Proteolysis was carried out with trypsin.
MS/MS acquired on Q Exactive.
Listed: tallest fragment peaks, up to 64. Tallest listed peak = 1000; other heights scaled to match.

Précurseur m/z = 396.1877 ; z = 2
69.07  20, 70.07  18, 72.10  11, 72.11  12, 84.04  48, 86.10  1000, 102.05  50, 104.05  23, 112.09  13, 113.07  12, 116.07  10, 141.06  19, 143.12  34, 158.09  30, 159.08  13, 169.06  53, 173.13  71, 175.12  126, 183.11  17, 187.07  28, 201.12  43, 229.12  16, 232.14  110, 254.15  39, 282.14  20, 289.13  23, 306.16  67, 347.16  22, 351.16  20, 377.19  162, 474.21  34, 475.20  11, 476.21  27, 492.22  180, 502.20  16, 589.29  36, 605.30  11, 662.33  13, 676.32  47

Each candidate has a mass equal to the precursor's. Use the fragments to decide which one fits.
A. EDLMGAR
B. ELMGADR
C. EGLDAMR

C (EGLDAMR).

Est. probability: 0.99
Peak identities: 86.10 -> Imm-L/I; 492.22 -> y4; 377.19 -> y3; 175.12 -> y1; 306.16 -> y2; 169.06 -> b2-H2O; 102.05 -> a1; 84.04 -> Imm-E-H2O; 474.21 -> y4-H2O; 158.09 -> y1-NH3; 187.07 -> b2; 104.05 -> Imm-M; 289.13 -> y2-NH3; 282.14 -> b3-H2O; 229.12 -> int LD; 662.33 -> y6; 112.09 -> Imm-R-NH3; 159.08 -> a2; 605.30 -> y5
Looks chimeric with: ISLEDGR (2+, m/z 395.21): 201.12 -> b2; 232.14 -> y2; 347.16 -> y3; 476.21 -> y4; 589.29 -> y5; 676.32 -> y6